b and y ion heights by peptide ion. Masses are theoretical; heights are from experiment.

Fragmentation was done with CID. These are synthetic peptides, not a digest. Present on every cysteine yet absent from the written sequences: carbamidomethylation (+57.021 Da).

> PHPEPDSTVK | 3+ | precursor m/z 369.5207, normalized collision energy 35
147.113 : 20 y1
166.589 : 20 b3++
217.634 : 140 y4++
231.111 : 290 b4++
235.119 : 310 b2
246.181 : 20 y2
279.637 : 50 b5++
323.674 : 999 y6++
332.172 : 20 b3
337.151 : 170 b6++
347.229 : 60 y3
380.667 : 10 b7++
431.190 : 20 b8++
434.261 : 150 y4
436.722 : 230 y8++
461.214 : 380 b4
480.725 : 20 b9++
505.251 : 20 y9++
549.288 : 60 y5
646.341 : 200 y6

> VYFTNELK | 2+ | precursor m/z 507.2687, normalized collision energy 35
260.197 : 30 y2
263.139 : 300 b2
376.203 : 20 y6++
410.207 : 40 b3
457.735 : 30 y7++
604.330 : 130 y5
751.398 : 999 y6
754.341 : 20 b6
867.425 : 20 b7
914.462 : 60 y7

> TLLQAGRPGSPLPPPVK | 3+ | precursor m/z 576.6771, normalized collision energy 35
215.139 : 130 b2
246.181 : 20 y2
269.173 : 80 y5++
325.715 : 10 y6++
328.223 : 70 b3
370.724 : 30 b7++
374.242 : 80 y7++
417.758 : 10 y8++
419.251 : 20 b8++
440.287 : 30 y4
446.269 : 30 y9++
447.761 : 30 b9++
456.282 : 110 b4
491.277 : 100 b10++
494.795 : 70 y10++
527.319 : 120 b5
537.340 : 120 y5
539.804 : 70 b11++
584.340 : 20 b6
596.346 : 90 b12++
601.356 : 320 y12++
636.875 : 619 y13++
644.872 : 40 b13++
650.424 : 40 y6
693.399 : 50 b14++
700.904 : 909 y14++
740.441 : 100 b7
741.925 : 110 b15++
747.476 : 190 y7
757.446 : 999 y15++
791.459 : 80 b16++
813.988 : 10 y16++
891.530 : 20 y9
894.516 : 10 b9
981.548 : 30 b10
988.583 : 30 y10

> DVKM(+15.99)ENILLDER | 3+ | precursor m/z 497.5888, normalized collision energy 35
175.119 : 20 y1
215.103 : 50 b2
266.640 : 50 y4++
304.162 : 100 y2
323.182 : 240 y5++
343.198 : 60 b3
367.163 : 60 b6++
379.724 : 90 y6++
419.188 : 310 y3
423.705 : 529 b7++
436.745 : 10 y7++
480.247 : 999 b8++
532.273 : 879 y4
536.789 : 300 b9++
574.784 : 10 y9++
594.302 : 70 b10++
619.276 : 20 b5
638.832 : 430 y10++
645.357 : 569 y5
658.824 : 10 b11++
688.366 : 20 y11++
733.319 : 80 b6
758.441 : 50 y6
846.403 : 250 b7
959.487 : 30 b8

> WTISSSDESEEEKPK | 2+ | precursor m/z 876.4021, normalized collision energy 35
288.134 : 46 b2
372.261 : 115 y3
401.218 : 11 b3
488.250 : 57 b4
501.303 : 115 y4
545.749 : 23 y9++
575.282 : 23 b5
589.265 : 46 y10++
630.346 : 172 y5
632.781 : 69 y11++
662.314 : 11 b6
676.297 : 299 y12++
732.839 : 919 y13++
759.388 : 103 y6
777.341 : 138 b7
783.362 : 264 y14++
803.349 : 80 b14++
846.420 : 310 y7
906.384 : 46 b8
975.463 : 356 y8
993.416 : 11 b9
1090.490 : 310 y9
1122.459 : 310 b10
1177.522 : 425 y10
1251.501 : 57 b11
1264.554 : 539 y11
1351.586 : 999 y12
1380.544 : 126 b12
1464.670 : 264 y13
1508.639 : 264 b13
1565.718 : 23 y14
1605.692 : 46 b14

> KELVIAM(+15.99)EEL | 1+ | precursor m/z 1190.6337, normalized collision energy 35
371.229 : 30 b3
470.297 : 60 b4
537.222 : 30 y4
583.381 : 380 b5
608.260 : 30 y5
654.419 : 310 b6
721.344 : 100 y6
801.454 : 220 b7
820.412 : 40 y7
930.496 : 490 b8
933.496 : 50 y8
1059.539 : 999 b9
1062.539 : 40 y9

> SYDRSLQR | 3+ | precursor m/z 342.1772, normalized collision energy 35
251.103 : 100 b2
252.150 : 10 y4++
303.178 : 50 y2
330.201 : 60 y5++
361.677 : 20 b6++
387.714 : 999 y6++
469.246 : 100 y7++

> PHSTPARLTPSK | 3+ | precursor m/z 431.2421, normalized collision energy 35
147.113 : 35 y1
166.102 : 70 y3++
234.145 : 12 y2
235.119 : 593 b2
322.151 : 12 b3
331.198 : 58 y3
374.198 : 46 b7++
386.737 : 23 y7++
423.199 : 46 b4
435.264 : 93 y8++
481.264 : 58 b9++
485.788 : 128 y9++
520.251 : 441 b5
529.304 : 999 y10++
529.791 : 616 b10++
545.329 : 35 y5
573.307 : 244 b11++
597.833 : 383 y11++
869.520 : 35 y8

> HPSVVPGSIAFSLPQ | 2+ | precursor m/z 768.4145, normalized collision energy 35
235.119 : 30 b2
244.129 : 290 y2
357.213 : 40 y3
421.219 : 20 b4
444.245 : 30 y4
473.261 : 20 b10++
520.288 : 240 b5
546.795 : 20 b11++
590.311 : 40 b12++
591.314 : 40 y5
646.854 : 160 b13++
662.351 : 50 y6
674.362 : 20 b7
695.380 : 270 b14++
874.478 : 70 b9
945.515 : 70 b10
1016.541 : 360 y10
1092.584 : 90 b11
1115.609 : 30 y11
1179.616 : 50 b12
1292.700 : 999 b13
1301.710 : 20 y13
1389.753 : 30 b14

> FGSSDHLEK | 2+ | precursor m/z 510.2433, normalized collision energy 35
147.113 : 40 y1
205.097 : 330 b2
276.155 : 180 y2
292.129 : 150 b3
316.127 : 30 b6++
364.682 : 40 y6++
379.161 : 20 b4
389.239 : 210 y3
408.198 : 999 y7++
437.190 : 909 b8++
494.188 : 210 b5
526.298 : 420 y4
631.247 : 180 b6
641.325 : 320 y5
728.357 : 589 y6
744.331 : 400 b7
815.389 : 859 y7
872.411 : 639 y8
873.374 : 849 b8